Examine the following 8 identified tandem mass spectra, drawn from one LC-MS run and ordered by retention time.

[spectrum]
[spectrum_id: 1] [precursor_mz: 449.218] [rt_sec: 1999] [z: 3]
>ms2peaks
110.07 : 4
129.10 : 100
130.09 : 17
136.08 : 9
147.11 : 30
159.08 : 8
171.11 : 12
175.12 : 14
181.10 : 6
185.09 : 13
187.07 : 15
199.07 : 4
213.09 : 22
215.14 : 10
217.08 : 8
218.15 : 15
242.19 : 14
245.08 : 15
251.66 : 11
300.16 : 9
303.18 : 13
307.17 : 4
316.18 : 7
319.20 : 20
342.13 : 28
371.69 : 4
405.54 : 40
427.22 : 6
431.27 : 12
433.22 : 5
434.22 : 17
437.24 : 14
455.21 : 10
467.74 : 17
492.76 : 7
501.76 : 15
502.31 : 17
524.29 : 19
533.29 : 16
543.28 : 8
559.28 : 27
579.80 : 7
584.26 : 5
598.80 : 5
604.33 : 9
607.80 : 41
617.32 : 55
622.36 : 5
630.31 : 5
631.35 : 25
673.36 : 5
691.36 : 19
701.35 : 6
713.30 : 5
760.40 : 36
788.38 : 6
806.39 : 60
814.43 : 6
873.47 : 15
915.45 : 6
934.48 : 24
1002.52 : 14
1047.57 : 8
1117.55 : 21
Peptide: MPDELEEAKQR, probability 0.99
Bond coverage: 10 of 10
Fragment matches:
- 175.12: y1
- 303.18: y2
- 431.27: y3
- 502.31: y4
- 251.66: y4^2+
- 631.35: y5
- 316.18: y5^2+
- 760.40: y6
- 873.47: y7
- 437.24: y7^2+
- 1002.52: y8
- 501.76: y8^2+
- 1117.55: y9
- 559.28: y9^2+
- 607.80: y10^2+
- 405.54: y10^3+
- 307.17: y5-H2O^2+
- 371.69: y6-H2O^2+
- 492.76: y8-H2O^2+
- 598.80: y10-H2O^2+
- 342.13: PDE internal
- 455.21: PDEL internal
- 584.26: PDELE internal
- 713.30: PDELEE internal
Likely also present: IGELKDSAVDTAK, charge 3, m/z 449.58; its peaks: y1 147.11, b2 171.11, y2 218.15, b3 300.16, y3 319.20, y4 434.22, y5 533.29, y7 691.36, y8 806.39, b8 814.43, y9 934.48, y10 1047.57

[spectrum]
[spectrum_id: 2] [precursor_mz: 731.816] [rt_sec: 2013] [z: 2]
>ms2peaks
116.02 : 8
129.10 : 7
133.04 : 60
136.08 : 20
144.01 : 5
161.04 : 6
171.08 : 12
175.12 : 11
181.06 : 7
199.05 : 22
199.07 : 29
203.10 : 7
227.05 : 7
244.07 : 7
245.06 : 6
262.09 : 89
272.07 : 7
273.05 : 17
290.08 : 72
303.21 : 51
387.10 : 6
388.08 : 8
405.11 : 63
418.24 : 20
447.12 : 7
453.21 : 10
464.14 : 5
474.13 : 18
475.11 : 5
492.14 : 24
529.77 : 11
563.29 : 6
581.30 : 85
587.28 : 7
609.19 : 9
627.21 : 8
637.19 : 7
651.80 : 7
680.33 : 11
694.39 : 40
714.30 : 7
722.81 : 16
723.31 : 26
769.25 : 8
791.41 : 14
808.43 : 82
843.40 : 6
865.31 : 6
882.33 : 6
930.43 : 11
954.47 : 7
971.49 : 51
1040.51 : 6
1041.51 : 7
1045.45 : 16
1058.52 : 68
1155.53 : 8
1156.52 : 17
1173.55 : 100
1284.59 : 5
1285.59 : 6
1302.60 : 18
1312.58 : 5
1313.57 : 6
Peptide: C[+57.0215]EDSYNIYDRK, probability 0.99
Bond coverage: 9 of 10
Fragment matches:
- 303.21: y2
- 418.24: y3
- 581.30: y4
- 694.39: y5
- 808.43: y6
- 971.49: y7
- 1058.52: y8
- 529.77: y8^2+
- 1173.55: y9
- 587.28: y9^2+
- 1302.60: y10
- 651.80: y10^2+
- 290.08: b2
- 405.11: b3
- 492.14: b4
- 769.25: b6
- 882.33: b7
- 129.10: y1-H2O
- 563.29: y4-H2O
- 791.41: y6-NH3
- 954.47: y7-NH3
- 1040.51: y8-H2O
- 1041.51: y8-NH3
- 1155.53: y9-H2O
- 1156.52: y9-NH3
- 1284.59: y10-H2O
- 272.07: b2-H2O
- 387.10: b3-H2O
- 474.13: b4-H2O
- 637.19: b5-H2O
- 865.31: b7-NH3
- 133.04: a1
- 262.09: a2
- 464.14: a4
- 722.81: p-H2O^2+
- 723.31: p-NH3^2+
- 136.08: Imm-Y
- 1285.59: y10-H2O iso1

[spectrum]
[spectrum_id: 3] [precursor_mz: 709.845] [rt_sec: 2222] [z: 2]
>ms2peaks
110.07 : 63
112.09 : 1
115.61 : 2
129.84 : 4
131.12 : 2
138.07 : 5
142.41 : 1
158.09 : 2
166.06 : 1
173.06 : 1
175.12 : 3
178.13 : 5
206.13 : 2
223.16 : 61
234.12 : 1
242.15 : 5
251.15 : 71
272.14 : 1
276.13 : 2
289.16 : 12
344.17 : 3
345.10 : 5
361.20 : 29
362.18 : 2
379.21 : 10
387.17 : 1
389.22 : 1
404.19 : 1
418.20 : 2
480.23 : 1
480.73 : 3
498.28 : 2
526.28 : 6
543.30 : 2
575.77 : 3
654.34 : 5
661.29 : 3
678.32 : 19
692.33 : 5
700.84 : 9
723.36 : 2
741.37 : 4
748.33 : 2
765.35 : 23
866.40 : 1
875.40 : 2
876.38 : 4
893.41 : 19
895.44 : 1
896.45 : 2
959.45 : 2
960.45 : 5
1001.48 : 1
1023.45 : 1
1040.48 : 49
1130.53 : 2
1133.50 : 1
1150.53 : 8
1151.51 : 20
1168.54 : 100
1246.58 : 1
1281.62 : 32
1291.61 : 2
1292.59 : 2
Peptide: HLQFQSPYEGGR, probability 0.99
Bond coverage: 9 of 11
Fragment matches:
- 175.12: y1
- 289.16: y3
- 418.20: y4
- 678.32: y6
- 765.35: y7
- 893.41: y8
- 1040.48: y9
- 1168.54: y10
- 1281.62: y11
- 251.15: b2
- 379.21: b3
- 526.28: b4
- 654.34: b5
- 741.37: b6
- 1001.48: b8
- 1130.53: b9
- 158.09: y1-NH3
- 272.14: y3-NH3
- 661.29: y6-NH3
- 748.33: y7-NH3
- 875.40: y8-H2O
- 876.38: y8-NH3
- 1023.45: y9-NH3
- 1150.53: y10-H2O
- 1151.51: y10-NH3
- 575.77: y10-H2O^2+
- 361.20: b3-H2O
- 723.36: b6-H2O
- 223.16: a2
- 498.28: a4
- 700.84: p-H2O^2+
- 242.15: LQ internal
- 276.13: QF internal
- 389.22: LQF internal
- 404.19: QFQ internal
- 110.07: Imm-H
- 112.09: Imm-R-NH3

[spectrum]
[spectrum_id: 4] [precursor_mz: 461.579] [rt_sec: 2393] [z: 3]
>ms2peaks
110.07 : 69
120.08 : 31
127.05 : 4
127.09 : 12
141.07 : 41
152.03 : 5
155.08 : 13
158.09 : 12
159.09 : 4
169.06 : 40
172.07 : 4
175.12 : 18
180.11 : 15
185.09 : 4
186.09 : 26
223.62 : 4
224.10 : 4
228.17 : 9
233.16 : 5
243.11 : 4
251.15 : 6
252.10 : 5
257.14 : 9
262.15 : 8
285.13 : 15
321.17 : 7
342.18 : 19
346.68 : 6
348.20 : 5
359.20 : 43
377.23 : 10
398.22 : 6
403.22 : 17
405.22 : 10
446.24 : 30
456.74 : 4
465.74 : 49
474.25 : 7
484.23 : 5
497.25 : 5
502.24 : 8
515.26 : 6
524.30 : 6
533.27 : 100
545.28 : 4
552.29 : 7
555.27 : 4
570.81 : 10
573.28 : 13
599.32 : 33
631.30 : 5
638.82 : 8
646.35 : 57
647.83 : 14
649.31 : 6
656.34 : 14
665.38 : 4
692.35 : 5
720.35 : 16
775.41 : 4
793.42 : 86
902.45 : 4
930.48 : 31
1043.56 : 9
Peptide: ANGPLHFISSPSR, probability 0.99
Bond coverage: 12 of 12
Fragment matches:
- 175.12: y1
- 262.15: y2
- 359.20: y3
- 180.11: y3^2+
- 446.24: y4
- 223.62: y4^2+
- 533.27: y5
- 646.35: y6
- 793.42: y7
- 930.48: y8
- 465.74: y8^2+
- 1043.56: y9
- 570.81: y10^2+
- 599.32: y11^2+
- 656.34: y12^2+
- 186.09: b2
- 243.11: b3
- 342.18: y3-NH3
- 515.26: y5-H2O
- 775.41: y7-H2O
- 456.74: y8-H2O^2+
- 647.83: y12-NH3^2+
- 169.06: b2-NH3
- 573.28: b6-NH3
- 720.35: b7-NH3
- 158.09: a2
- 127.09: GP-CO internal
- 155.08: GP internal
- 172.07: NG internal
- 185.09: SP internal
- 251.15: LH internal
- 257.14: HF-CO internal
- 285.13: HF internal
- 348.20: PLH internal
- 398.22: LHF internal
- 405.22: GPLH internal
- 110.07: Imm-H
- 120.08: Imm-F

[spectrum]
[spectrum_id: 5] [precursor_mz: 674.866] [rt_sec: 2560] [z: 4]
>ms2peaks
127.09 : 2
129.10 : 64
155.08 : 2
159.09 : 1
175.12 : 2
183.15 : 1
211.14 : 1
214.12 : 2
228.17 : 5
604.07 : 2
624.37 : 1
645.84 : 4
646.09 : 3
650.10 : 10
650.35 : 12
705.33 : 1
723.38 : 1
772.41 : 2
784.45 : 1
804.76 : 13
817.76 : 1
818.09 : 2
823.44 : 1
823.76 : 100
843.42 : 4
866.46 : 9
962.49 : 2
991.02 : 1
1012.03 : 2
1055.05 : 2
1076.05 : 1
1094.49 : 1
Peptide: VKGPFQVVRPPLRQPYESEQWR, probability 0.90
Bond coverage: 9 of 21
Fragment matches:
- 175.12: y1
- 705.33: y5
- 1094.49: y8
- 843.42: y13^2+
- 723.38: y17^3+
- 772.41: y18^3+
- 804.76: y19^3+
- 823.76: y20^3+
- 866.46: y21^3+
- 650.10: y21^4+
- 228.17: b2
- 962.49: y15-NH3^2+
- 1012.03: y16-NH3^2+
- 1076.05: y17-NH3^2+
- 211.14: b2-NH3
- 127.09: GP-CO internal
- 155.08: GP internal
- 159.09: Imm-W
- 650.35: y21^4+ iso1

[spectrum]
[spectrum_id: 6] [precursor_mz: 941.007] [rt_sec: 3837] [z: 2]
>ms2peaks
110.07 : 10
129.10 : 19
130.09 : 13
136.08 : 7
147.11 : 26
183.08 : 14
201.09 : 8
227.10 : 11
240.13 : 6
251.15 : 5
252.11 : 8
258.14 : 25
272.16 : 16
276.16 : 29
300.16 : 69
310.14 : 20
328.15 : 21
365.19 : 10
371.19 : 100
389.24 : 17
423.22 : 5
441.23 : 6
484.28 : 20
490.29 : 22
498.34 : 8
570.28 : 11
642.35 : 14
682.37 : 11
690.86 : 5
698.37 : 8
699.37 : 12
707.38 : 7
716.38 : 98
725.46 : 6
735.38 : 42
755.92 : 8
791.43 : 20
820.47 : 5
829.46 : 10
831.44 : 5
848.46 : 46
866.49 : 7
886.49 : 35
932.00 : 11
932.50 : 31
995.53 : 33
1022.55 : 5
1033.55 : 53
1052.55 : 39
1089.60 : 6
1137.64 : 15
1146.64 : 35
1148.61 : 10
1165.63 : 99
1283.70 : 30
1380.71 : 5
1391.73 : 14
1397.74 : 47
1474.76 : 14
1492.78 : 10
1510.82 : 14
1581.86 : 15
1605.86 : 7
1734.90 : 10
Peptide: [+42.0106]-SAVAINHLFGLPETIEK, probability 0.99
Bond coverage: 14 of 16
Fragment matches:
- 147.11: y1
- 276.16: y2
- 389.24: y3
- 490.29: y4
- 716.38: y6
- 829.46: y7
- 886.49: y8
- 1033.55: y9
- 1146.64: y10
- 1283.70: y11
- 642.35: y11^2+
- 1397.74: y12
- 699.37: y12^2+
- 1510.82: y13
- 755.92: y13^2+
- 1581.86: y14
- 791.43: y14^2+
- 201.09: b2
- 300.16: b3
- 371.19: b4
- 484.28: b5
- 735.38: b7
- 848.46: b8
- 995.53: b9
- 1052.55: b10
- 1165.63: b11
- 1391.73: b13
- 1492.78: b14
- 1605.86: b15
- 1734.90: b16
- 129.10: y1-H2O
- 130.09: y1-NH3
- 258.14: y2-H2O
- 698.37: y6-H2O
- 1380.71: y12-NH3
- 690.86: y12-NH3^2+
- 183.08: b2-H2O
- 831.44: b8-NH3
- 1148.61: b11-NH3
- 1474.76: b14-H2O
- 272.16: a3
- 707.38: a7
- 820.47: a8
- 1137.64: a11
- 932.00: p-H2O^2+
- 932.50: p-NH3^2+
- 227.10: PE internal
- 251.15: HL internal
- 252.11: NH internal
- 310.14: PET-H2O internal
- 328.15: PET internal
- 365.19: INH internal
- 441.23: LPET internal
- 570.28: PETIE internal
- 110.07: Imm-H

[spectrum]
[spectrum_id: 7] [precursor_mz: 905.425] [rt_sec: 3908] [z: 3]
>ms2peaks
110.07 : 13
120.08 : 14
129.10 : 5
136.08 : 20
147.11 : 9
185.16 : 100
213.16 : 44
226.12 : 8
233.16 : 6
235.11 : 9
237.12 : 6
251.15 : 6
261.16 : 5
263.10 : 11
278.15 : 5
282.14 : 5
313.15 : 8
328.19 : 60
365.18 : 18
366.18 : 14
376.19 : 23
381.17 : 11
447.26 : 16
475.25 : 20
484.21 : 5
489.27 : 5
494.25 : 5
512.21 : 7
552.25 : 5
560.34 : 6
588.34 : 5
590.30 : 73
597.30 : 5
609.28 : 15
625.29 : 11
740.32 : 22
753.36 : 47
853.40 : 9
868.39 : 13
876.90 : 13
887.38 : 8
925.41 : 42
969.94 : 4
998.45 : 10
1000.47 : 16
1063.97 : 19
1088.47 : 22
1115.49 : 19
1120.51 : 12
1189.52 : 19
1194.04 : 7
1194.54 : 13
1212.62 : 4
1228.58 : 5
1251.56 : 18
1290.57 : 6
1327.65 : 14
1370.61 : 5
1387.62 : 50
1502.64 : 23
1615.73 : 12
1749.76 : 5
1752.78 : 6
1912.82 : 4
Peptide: VLDFIMGWHLDPTTYGDYPQSMK, probability 0.99
Bond coverage: 20 of 22
Fragment matches:
- 147.11: y1
- 278.15: y2
- 365.18: y3
- 590.30: y5
- 753.36: y6
- 868.39: y7
- 925.41: y8
- 1088.47: y9
- 1189.52: y10
- 1290.57: y11
- 1387.62: y12
- 1502.64: y13
- 1615.73: y14
- 1752.78: y15
- 876.90: y15^2+
- 969.94: y16^2+
- 998.45: y17^2+
- 1063.97: y18^2+
- 1120.51: y19^2+
- 1194.04: y20^2+
- 1251.56: y21^2+
- 213.16: b2
- 328.19: b3
- 475.25: b4
- 588.34: b5
- 1212.62: b10
- 1327.65: b11
- 129.10: y1-H2O
- 185.16: a2
- 447.26: a4
- 560.34: a5
- 226.12: PQ internal
- 233.16: FI-CO internal
- 235.11: DF-CO internal
- 251.15: HL internal
- 261.16: FI internal
- 263.10: DF internal
- 313.15: PQS internal
- 366.18: HLD internal
- 376.19: LDF internal
- 381.17: GWH internal
- 489.27: LDFI internal
- 494.25: GWHL internal
- 512.21: MGWH internal
- 552.25: WHLD internal
- 110.07: Imm-H
- 120.08: Imm-F
- 136.08: Imm-Y
- 1194.54: y20^2+ iso1

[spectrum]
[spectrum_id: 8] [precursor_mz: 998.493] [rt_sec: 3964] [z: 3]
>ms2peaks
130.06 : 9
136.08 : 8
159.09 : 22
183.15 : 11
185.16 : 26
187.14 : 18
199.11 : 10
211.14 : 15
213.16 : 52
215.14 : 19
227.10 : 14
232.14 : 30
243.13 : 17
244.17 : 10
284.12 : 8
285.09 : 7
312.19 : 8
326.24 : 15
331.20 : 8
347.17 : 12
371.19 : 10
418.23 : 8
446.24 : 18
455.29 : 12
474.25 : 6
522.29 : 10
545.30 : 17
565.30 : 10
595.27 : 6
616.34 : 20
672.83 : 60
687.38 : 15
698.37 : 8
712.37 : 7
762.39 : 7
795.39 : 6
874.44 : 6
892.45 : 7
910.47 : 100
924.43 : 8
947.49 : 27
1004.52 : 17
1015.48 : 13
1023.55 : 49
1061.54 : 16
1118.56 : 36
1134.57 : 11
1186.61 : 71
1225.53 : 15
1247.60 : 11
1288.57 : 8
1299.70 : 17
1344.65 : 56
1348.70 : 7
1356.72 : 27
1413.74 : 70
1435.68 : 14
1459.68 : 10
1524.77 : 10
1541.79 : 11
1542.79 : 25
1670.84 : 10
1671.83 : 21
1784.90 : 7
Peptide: TIPLPVDGPESIEWDPEGGGPYAAVVDGR, probability 0.99
Bond coverage: 16 of 28 | Source protein: BnaCnng26110D protein (BnaCnng26110D, A0A078IVN3)
Fragment matches:
- 232.14: y2
- 347.17: y3
- 446.24: y4
- 545.30: y5
- 616.34: y6
- 687.38: y7
- 947.49: y9
- 474.25: y9^2+
- 1004.52: y10
- 1061.54: y11
- 1118.56: y12
- 1247.60: y13
- 1344.65: y14
- 672.83: y14^2+
- 1459.68: y15
- 215.14: b2
- 312.19: b3
- 1348.70: b13
- 187.14: a2
- 284.12: GPE internal
- 371.19: VVDG internal
- 522.29: PLPVD internal
- 595.27: PVDGPE internal
- 136.08: Imm-Y
- 159.09: Imm-W

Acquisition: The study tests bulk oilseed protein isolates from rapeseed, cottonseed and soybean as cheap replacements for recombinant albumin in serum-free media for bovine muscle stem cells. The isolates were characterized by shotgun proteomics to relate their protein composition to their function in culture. Conditions of this sample: organism: Brassica napus; material: rapeseed protein isolate; extract: alkaline extraction, acid precipitation, soluble at pH 7.2, ultrafiltration 3 kDa. Digested with trypsin. How were the spectra acquired? On Orbitrap Exploris 480, using HCD.